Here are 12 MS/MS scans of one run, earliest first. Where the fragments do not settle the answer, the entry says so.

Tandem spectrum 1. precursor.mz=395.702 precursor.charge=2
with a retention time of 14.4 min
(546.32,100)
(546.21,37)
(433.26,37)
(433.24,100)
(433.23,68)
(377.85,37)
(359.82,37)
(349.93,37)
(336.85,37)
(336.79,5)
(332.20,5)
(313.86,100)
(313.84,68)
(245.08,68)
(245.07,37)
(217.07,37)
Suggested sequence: DEITNAK (99%)
PTMs: none | Share of listed intensity explained: 34% | Bonds covered: 3 of 6 | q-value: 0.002 | Protein's organism: Lolium multiflorum | Order taken from the database: D1-E2, N5-K7
Identified fragments:
332.20 → y3
433.24 → y4
546.32 → y5
245.08 → b2

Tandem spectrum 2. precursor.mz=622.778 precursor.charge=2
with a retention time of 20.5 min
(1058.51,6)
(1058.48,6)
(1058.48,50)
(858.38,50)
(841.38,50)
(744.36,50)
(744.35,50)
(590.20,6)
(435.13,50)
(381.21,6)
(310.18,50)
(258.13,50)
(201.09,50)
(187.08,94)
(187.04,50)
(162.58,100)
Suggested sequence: DAAENTM[+31.9898]VAYK (85%)
PTMs: dioxidation on M7 | Share of listed intensity explained: 29% | Bonds covered: 5 of 10 | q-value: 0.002 | Order taken from the database: D1-A2, A3-E4, T6-V8, Y10-K11
Identified fragments:
310.18 → y2
381.21 → y3
744.36 → y6
858.38 → y7
1058.48 → y9
841.38 → y7-NH3

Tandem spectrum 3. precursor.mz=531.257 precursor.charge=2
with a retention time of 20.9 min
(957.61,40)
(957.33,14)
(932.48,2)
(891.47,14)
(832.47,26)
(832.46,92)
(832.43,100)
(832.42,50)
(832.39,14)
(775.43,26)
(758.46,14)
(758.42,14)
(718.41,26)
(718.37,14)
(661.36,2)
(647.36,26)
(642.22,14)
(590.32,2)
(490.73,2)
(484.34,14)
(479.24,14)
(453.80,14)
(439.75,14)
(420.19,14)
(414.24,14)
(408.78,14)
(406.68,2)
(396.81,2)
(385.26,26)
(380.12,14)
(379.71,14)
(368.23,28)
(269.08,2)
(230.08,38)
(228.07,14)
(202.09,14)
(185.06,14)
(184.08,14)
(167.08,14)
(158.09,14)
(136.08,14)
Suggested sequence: NDGGAM[+31.9898]VPIR (90%)
PTMs: dioxidation on M6 | Share of listed intensity explained: 40% | Bonds covered: 6 of 9 | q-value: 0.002 | Protein's organism: Lolium multiflorum | Order taken from the database: N1-D2, P8-R10
Identified fragments:
385.26 → y3
484.34 → y4
647.36 → y5
718.41 → y6
775.43 → y7
832.43 → y8
230.08 → b2
158.09 → y1-NH3
368.23 → y3-NH3
758.42 → y7-NH3
379.71 → y7-NH3^2
269.08 → b3-H2O

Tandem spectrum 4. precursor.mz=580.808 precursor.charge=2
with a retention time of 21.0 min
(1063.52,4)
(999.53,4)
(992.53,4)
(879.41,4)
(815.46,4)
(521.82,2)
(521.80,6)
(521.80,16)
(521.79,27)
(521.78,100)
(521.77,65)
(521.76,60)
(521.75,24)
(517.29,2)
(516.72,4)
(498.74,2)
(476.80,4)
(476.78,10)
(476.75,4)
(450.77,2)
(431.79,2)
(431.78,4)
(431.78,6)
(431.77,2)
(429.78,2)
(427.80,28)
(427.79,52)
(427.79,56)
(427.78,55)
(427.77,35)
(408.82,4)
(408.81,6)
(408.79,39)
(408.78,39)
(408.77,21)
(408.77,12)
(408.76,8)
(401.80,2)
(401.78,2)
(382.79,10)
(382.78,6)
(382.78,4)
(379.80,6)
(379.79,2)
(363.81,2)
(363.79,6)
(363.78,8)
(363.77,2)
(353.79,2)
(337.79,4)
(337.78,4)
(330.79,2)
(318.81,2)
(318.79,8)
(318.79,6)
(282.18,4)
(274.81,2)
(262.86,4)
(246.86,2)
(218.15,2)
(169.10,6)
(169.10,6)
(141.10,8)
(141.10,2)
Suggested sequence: PALTNM[+15.9949]VEAAK (30%)
Identified fragments:
218.15 → y2
517.29 → y5
879.41 → y8
1063.52 → y10
169.10 → b2
282.18 → b3
999.53 → y10-CH4SO
141.10 → a2

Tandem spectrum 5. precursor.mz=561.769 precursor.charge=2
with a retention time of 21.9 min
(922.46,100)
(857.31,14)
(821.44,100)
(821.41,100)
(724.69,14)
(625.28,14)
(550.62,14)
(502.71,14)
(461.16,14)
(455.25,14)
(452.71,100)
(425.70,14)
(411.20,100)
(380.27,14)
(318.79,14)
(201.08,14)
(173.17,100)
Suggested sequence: AETPVM[+31.9898]DSLK (40%)
Identified fragments:
625.28 → y5
821.41 → y7
411.20 → y7^2
922.46 → y8
201.08 → b2
452.71 → y8-H2O^2

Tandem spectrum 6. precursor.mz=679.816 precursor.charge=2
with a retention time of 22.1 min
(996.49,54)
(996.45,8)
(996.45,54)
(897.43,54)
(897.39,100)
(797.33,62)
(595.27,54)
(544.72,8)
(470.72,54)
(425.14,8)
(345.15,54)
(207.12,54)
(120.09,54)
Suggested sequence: FSQVTSNAVDM[+31.9898]K (40%)
Identified fragments:
595.27 → y5
897.39 → y8
996.45 → y9
345.15 → b3-H2O

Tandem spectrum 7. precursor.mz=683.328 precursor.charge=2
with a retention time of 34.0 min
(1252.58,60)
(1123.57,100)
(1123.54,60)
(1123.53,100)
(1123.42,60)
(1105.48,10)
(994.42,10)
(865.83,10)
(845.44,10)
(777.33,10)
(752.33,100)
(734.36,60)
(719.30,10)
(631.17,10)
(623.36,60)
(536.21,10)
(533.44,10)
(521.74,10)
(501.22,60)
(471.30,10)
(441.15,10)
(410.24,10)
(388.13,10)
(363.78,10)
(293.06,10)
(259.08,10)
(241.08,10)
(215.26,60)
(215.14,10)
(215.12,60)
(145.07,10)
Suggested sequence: IEEELEM[+31.9898]EIAK (35%)
Identified fragments:
752.33 → y6
1123.53 → y9
1252.58 → y10
501.22 → b4
734.36 → y6-H2O
1105.48 → y9-H2O
215.14 → a2
388.13 → EEE internal

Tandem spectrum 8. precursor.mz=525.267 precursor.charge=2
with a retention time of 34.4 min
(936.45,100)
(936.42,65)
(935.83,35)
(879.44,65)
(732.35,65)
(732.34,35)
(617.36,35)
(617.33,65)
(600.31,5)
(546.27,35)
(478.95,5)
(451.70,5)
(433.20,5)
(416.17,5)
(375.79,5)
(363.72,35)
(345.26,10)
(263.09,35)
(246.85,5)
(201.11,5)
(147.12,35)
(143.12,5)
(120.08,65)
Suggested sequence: FGIDALLDAD (65%)
Identified fragments:
546.27 → y5
732.34 → y7
433.20 → b4
617.33 → b6
120.08 → F immonium

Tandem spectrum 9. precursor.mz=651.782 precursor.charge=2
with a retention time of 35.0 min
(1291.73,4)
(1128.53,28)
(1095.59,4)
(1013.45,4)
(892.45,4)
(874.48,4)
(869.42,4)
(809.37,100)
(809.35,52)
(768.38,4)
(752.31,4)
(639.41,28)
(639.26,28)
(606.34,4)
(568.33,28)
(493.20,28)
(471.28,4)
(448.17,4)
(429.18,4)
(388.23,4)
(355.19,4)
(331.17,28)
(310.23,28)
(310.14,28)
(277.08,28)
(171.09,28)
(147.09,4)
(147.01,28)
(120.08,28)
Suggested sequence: SSDGFGLDDVM[+31.9898]K (40%)
Identified fragments:
310.14 → y2
639.26 → y5
809.37 → y7
1013.45 → y9
120.08 → F immonium

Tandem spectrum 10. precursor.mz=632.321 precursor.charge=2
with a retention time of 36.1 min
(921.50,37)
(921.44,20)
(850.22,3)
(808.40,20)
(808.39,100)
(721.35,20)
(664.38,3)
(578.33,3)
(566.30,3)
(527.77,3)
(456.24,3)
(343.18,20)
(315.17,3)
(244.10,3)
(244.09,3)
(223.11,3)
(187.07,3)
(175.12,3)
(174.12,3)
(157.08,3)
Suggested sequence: DAGVISGLNVM[+31.9898]R (85%)
PTMs: dioxidation on M11 | Share of listed intensity explained: 36% | Bonds covered: 6 of 11 | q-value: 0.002 | Protein's organism: Lolium multiflorum | Order taken from the database: D1-A2, G7-M11
Identified fragments:
175.12 → y1
721.35 → y6
808.40 → y7
921.50 → y8
187.07 → b2
244.09 → b3
456.24 → b5
566.30 → y11-NH3^2

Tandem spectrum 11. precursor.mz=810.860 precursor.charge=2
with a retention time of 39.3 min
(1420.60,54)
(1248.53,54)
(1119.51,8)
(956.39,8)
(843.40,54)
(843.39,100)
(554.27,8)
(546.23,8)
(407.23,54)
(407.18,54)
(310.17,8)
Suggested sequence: ISGDEM[+31.9898]LSDSFPYK (40%)
Identified fragments:
310.17 → y2
407.23 → y3
843.39 → y7
1119.51 → y9
1248.53 → y10
1420.60 → y12

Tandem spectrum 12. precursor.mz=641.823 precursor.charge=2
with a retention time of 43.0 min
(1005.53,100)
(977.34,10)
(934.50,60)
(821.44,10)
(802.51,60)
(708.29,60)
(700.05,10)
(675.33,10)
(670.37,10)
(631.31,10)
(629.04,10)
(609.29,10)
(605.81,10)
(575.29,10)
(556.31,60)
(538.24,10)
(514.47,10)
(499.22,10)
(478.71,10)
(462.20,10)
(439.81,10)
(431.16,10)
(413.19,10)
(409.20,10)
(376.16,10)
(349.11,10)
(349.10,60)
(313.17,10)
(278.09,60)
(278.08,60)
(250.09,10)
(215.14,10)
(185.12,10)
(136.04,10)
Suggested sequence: NM[+31.9898]ALLVAEFDK (85%)
PTMs: dioxidation on M2 | Share of listed intensity explained: 38% | Bonds covered: 7 of 10 | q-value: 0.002 | Order taken from the database: N1-M2, F9-K11
Identified fragments:
409.20 → y3
538.24 → y4
609.29 → y5
821.44 → y7
934.50 → y8
1005.53 → y9
278.08 → b2
349.11 → b3
462.20 → b4
575.29 → b5
250.09 → a2

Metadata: Source species: Lolium multiflorum. Proteins were proteolysed with trypsin. Which instrument? TripleTOF 6600.